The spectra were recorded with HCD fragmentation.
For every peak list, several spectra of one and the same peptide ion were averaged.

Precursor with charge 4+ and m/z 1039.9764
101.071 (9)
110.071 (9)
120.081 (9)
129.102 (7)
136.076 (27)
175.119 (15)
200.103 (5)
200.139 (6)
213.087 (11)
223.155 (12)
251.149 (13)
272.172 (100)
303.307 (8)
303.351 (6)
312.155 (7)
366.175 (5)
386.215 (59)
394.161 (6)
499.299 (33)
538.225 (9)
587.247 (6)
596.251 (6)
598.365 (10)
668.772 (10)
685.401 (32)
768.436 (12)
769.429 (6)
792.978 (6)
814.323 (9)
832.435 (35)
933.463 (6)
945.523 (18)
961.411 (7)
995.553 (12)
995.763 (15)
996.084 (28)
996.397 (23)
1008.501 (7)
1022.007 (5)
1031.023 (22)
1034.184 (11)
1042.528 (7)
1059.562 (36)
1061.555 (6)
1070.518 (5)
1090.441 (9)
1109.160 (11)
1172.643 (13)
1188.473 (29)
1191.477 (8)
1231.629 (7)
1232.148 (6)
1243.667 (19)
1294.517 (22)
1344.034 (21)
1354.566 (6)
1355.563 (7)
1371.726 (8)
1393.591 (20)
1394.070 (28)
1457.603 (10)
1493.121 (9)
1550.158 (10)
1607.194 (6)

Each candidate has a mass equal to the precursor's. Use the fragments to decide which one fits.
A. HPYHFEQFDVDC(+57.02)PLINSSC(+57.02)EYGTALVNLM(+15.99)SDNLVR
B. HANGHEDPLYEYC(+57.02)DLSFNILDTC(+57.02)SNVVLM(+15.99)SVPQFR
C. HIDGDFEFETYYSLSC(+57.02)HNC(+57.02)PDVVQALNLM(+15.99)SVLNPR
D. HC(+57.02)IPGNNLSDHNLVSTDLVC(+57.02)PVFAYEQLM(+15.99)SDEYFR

Answer: C (HIDGDFEFETYYSLSC(+57.02)HNC(+57.02)PDVVQALNLM(+15.99)SVLNPR).

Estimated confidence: 99%
Ion assignments: 272.172 y2; 386.215 y3; 1059.562 y9; 832.435 y7; 499.299 y4; 685.401 y6; 1188.473 b19++; 996.084 b25+++ iso1; 1394.070 b23++ iso1; 136.076 Y immonium; 1294.517 b21++; 1344.034 b22++; 1393.591 b23++; 1243.667 y11; 945.523 y8; 995.763 b25+++; 175.119 y1; 1172.643 y10; 251.149 b2; 768.436 y7-CH4SO; 223.155 a2; 995.553 y9-CH4SO; 213.087 internal-PD; 1109.160 b28+++; 668.772 b11-H2O++; 598.365 y5; 1457.603 b24++; 110.071 H immonium; 101.071 Q immonium; 538.225 b5; 120.081 F immonium; 814.323 b7; 1493.121 b25++; 1090.441 b9; 1191.477 b10; 1371.726 y12; 312.155 internal-PDV; 961.411 b8; 1042.528 y9-NH3; 1355.563 b11 iso1; 1354.566 b11; 394.161 internal-ETY; 587.247 b10-H2O++; 596.251 b10++; 769.429 y7-CH4SO iso1; 366.175 b3; 200.103 internal-QA